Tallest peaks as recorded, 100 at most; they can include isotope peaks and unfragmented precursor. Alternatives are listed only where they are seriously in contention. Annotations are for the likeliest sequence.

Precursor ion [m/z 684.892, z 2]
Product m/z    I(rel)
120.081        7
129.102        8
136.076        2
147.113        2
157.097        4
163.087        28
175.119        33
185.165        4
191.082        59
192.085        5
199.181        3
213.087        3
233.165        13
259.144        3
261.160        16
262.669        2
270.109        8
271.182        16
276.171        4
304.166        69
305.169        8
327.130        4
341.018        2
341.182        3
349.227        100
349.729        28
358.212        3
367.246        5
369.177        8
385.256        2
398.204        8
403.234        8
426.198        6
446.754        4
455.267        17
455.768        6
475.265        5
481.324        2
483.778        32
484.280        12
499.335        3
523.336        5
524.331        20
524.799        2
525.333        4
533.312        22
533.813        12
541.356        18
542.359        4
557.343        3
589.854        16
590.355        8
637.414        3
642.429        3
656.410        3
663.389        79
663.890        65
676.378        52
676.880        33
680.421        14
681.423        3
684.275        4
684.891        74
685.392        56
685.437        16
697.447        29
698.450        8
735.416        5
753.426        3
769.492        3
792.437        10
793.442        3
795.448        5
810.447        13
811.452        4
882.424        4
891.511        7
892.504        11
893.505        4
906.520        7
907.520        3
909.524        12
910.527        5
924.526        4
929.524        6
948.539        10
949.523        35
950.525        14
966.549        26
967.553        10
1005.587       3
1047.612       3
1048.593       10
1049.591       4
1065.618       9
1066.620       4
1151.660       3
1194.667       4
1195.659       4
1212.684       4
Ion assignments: 175.119 y1 | 541.356 y4 | 697.447 y6 | 349.227 y6^2+ | 909.524 y8 | 455.267 y8^2+ | 966.549 y9 | 483.778 y9^2+ | 1065.618 y10 | 533.312 y10^2+ | 589.854 y11^2+ | 191.082 b1 | 304.166 b2 | 403.234 b3 | 1194.667 b11 | 524.331 y4-17 | 680.421 y6-17 | 795.448 y7-17 | 891.511 y8-18 | 892.504 y8-17 | 446.754 y8-17^2+ | 948.539 y9-18 | 949.523 y9-17 | 475.265 y9-17^2+ | 1047.612 y10-18 | 1048.593 y10-17 | 524.799 y10-17^2+ | 163.087 a1 | 276.171 a2 | 676.378 p-17^2+ | 684.891 p^2+ | 129.102 int(VG-28) | 157.097 int(VG) | 213.087 int(PD) | 270.109 int(GPD) | 327.130 int(GPDG) | 367.246 int(PLR) | 369.177 int(VGPD) | 120.081 F immonium | 192.085 b1 M+1 | 305.169 b2 M+1 | 349.729 y6^2+ M+1 | 455.768 y8^2+ M+1 | 484.280 y9^2+ M+1 | 525.333 y4-17 M+1 | 533.813 y10^2+ M+1 | 542.359 y4 M+1 | 590.355 y11^2+ M+1 | 676.880 p-17^2+ M+1 | 681.423 y6-17 M+1 | 685.392 p^2+ M+1 | 698.450 y6 M+1 | 893.505 y8-17 M+1 | 910.527 y8 M+1 | 950.525 y9-17 M+1 | 967.553 y9 M+1 | 1049.591 y10-17 M+1 | 1066.620 y10 M+1
Match: (carb)-FLVGPDGVPLRR
Probability: 0.99
Mods: carbamylation on the N-terminus; Chemical formula: C62H101N19O16; Cleavages seen: 7 of 11; Taxon: Homo sapiens; Precursor neutral mass: 1367.769 Da

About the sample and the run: Sample from Homo sapiens. Recorded for this sample: clinical group: histologically normal; time: adult; material: monocytes; extract: basic reversed-phase peptide fractionation; method: basic reversed-phase fractionation, LTQ Orbitrap Elite; fraction: 19. Digestion protease: trypsin. For these spectra the fragmentation method was HCD.